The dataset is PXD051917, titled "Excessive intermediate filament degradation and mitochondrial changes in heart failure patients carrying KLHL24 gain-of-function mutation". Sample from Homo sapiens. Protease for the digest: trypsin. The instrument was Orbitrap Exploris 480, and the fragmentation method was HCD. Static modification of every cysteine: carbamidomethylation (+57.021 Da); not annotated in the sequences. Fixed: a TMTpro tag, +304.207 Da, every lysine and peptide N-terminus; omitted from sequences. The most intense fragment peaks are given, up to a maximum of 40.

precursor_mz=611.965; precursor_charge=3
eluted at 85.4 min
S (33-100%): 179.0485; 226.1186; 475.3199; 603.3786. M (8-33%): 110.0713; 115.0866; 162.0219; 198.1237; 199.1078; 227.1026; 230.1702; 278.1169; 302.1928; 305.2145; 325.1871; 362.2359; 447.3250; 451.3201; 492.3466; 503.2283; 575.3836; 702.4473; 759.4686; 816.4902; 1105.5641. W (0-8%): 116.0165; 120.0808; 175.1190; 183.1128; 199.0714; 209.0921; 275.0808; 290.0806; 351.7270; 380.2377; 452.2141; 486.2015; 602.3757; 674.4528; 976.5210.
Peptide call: GLQVGGCEPEPQVC
How sure: very strong
Other contenders: none
Modifications: only the fixed ones | Molecular formula: C70[13C]7H125N19[15N]2O26S2 | Monoisotopic mass: 1832.8722 Da | Intensity explained: 78% | Source protein: Thimet oligopeptidase (THOP1, P52888) | Protein's organism: Homo sapiens
Annotation: 179.0485 y1 | 198.1237 PQ-CO internal | 199.1078 EP-CO internal | 209.0921 EP-H2O internal | 226.1186 PQ internal | 227.1026 EP internal | 275.0808 GGC internal | 278.1169 y2 | 290.0806 CE internal | 305.2145 whole tag | 325.1871 PQV internal | 362.2359 b1 | 447.3250 a2 | 452.2141 PEPQ internal | 475.3199 b2 | 486.2015 y4-NH3 | 503.2283 y4 | 575.3836 a3 | 603.3786 b3 | 674.4528 a4 | 702.4473 b4 | 759.4686 b5 | 816.4902 b6 | 976.5210 b7 | 1105.5641 b8